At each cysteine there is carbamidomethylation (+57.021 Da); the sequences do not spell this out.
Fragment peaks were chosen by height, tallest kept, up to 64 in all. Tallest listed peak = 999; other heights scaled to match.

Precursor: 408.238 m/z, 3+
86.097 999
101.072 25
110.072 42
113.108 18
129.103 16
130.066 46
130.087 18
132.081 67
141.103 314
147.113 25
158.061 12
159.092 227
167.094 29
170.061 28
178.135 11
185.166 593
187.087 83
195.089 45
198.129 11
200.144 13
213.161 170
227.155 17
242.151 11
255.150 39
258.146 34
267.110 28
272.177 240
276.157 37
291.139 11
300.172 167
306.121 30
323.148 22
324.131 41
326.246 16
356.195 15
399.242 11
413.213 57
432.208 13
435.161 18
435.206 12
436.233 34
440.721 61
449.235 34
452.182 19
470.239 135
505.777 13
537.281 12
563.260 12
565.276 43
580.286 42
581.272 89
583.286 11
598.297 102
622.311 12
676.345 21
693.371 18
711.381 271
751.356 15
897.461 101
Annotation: {"immonium L/I": 86.10, "immonium Q": 101.07, "immonium H": 110.07, "y1-H2O": 129.10, "y1-NH3": 130.09, "y1": 147.11, "immonium W": 159.09, "internal GH-CO": 167.09, "a2": 185.17, "internal GH": 195.09, "b2": 213.16, "internal LQ": 242.15, "y2-H2O": 258.15, "internal HE": 267.11, "internal LW-CO": 272.18, "y2": 276.16, "y5-NH3^2+": 291.14, "internal LW": 300.17, "internal GHE-H2O": 306.12, "internal QGH": 323.15, "internal GHE": 324.13, "b3": 326.25, "y6^2+": 356.20, "internal VLW": 399.24, "y3": 413.21, "internal LQGH": 436.23, "y7-NH3^2+": 440.72, "y7^2+": 449.24, "y4": 470.24, "y8^2+": 505.78, "y5-H2O": 580.29, "y5-NH3": 581.27, "y5": 598.30, "y6-H2O": 693.37, "y6": 711.38, "y7": 897.46}
First choice: LVLWLQGHEK
Confidence: confident
Modifications: none | Chemical formula: C58H91N15O14 | Theoretical neutral mass: 1221.6870 Da | Intensity explained: 82% | Precursor neutral mass: 1221.692 Da | Cleavage: one end was not made by the enzyme

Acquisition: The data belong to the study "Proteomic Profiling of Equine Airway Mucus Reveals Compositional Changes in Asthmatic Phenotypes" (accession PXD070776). Sample organism: Equus caballus. Experimental condition: material: airway mucus from bronchoalveolar lavage fluid; extract: Alcian Blue precipitated mucus pellet, FASP tryptic digest. The digestion used trypsin. The peptide ions were fragmented by HCD; the mass spectrometer was Q Exactive HF.